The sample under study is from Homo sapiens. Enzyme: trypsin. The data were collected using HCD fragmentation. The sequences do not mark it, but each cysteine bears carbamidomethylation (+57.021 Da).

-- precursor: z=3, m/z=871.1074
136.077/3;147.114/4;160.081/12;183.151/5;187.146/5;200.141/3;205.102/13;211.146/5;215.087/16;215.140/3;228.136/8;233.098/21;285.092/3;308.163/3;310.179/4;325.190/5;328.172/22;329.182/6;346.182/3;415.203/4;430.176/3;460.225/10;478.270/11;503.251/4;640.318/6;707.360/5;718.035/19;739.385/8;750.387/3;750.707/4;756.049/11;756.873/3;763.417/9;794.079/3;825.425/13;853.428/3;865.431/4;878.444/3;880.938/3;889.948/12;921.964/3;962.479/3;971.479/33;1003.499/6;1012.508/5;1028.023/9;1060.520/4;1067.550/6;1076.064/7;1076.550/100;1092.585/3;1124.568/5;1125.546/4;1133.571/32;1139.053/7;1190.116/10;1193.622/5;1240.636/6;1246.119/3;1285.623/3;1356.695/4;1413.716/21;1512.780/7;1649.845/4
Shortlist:
- MTINPIYEHVGYTTLN[Deamidated]REPAYK | almost certain
Elemental formula: C118H179N29O36S
Calculated mass: 2610.2788 Da
Mass error: +8.2 ppm
Bonds covered: 18 of 21
Protein match: N-chimaerin (CHN1, P15882)
Order taken from the database: T14-L15, R17-E18, P19-A20
Fragment matches: 1076.55 is y18(2+); 971.48 is y16(2+); 1133.57 is y19(2+); 328.17 is b3-H2O; 233.10 is b2; 1413.72 is y12; 215.09 is b2-H2O; 205.10 is a2; 825.43 is y14(2+); 889.95 is y15(2+); 756.05 is y19(3+); 478.27 is y4; 1190.12 is y20(2+); 460.23 is b4; 1028.02 is y17(2+); 763.42 is y6; 739.39 is int(PIYEHV); 228.14 is int(IN); 1512.78 is y13; 640.32 is int(PIYEH); 1240.64 is y21(2+); 1067.55 is y18-H2O(2+); 183.15 is int(PI-CO); 707.36 is y12(2+); 1193.62 is y10; 325.19 is int(INP); 1124.57 is y19-H2O(2+); 187.15 is int(TI-CO); 211.15 is int(PI); 1649.85 is y14; 865.43 is p-NH3(3+); 147.11 is y1; 503.25 is int(PIYE); 310.18 is y2; 1356.70 is y11; 878.44 is y7; 136.08 is Y immonium; 1092.59 is y9; 346.18 is b3; 880.94 is y15-H2O(2+); 962.48 is b8; 430.18 is int(YEH); 215.14 is int(TI); 200.14 is int(IN-CO)